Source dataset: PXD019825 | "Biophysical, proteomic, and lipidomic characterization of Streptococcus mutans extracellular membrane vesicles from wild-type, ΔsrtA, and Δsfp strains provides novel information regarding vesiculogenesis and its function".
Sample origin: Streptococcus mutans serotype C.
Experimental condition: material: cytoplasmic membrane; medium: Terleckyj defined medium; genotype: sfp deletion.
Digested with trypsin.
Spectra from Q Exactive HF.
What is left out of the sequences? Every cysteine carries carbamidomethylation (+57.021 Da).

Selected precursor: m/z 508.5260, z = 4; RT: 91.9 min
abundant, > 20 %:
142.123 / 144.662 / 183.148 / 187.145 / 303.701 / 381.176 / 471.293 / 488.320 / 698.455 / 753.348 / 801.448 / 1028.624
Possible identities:
  HMHLFSPPADLSPLILSR [60%]
  something unlisted [40%]
Precursor neutral mass: 2030.075 Da
Matched peaks:
488.32	y4
698.46	y6
753.35	b6
471.29	y4-NH3
381.18	internal-PPAD